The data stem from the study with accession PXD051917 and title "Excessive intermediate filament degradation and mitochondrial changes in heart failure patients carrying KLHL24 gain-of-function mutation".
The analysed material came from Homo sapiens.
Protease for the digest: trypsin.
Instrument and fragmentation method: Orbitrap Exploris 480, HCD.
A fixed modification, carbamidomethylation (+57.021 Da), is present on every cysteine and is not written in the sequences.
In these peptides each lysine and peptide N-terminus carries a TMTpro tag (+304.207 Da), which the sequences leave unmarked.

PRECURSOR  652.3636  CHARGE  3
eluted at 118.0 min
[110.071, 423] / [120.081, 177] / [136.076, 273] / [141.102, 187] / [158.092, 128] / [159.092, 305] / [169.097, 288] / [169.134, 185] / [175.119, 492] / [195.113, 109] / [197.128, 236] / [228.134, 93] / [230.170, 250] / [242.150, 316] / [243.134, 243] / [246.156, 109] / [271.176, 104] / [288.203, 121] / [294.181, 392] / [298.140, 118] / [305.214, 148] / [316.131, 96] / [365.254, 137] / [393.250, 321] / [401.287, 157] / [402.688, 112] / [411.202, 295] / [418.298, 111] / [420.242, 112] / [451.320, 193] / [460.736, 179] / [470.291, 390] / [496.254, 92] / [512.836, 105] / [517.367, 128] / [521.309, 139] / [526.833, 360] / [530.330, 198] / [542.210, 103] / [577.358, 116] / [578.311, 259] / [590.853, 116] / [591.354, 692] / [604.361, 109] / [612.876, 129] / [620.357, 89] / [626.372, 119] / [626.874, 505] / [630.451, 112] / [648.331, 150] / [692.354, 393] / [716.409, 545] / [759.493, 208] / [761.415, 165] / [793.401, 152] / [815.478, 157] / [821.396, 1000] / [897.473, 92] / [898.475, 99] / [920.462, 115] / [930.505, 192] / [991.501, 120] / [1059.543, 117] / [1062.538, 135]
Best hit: GTDNEVAALQPPVVQL
Confidence: very likely, 90%
Precursor mass error: -0.3 ppm; Bond coverage: 6 of 15; Protein: Collagen alpha-1(XVIII) chain (COL18A1, P39060); Protein positions: 1497-1512; Species: Homo sapiens; Precursor neutral mass: 1954.069 Da; Peptide ends: one end was not made by the enzyme
Fragment ions:
578.311 → b3+
692.354 → b4+
821.396 → b5+
920.462 → b6+
991.501 → b7+
1062.538 → b8+
242.150 → y2-H2O+
243.134 → y2-NH3+
793.401 → a5+
305.214 → intact tag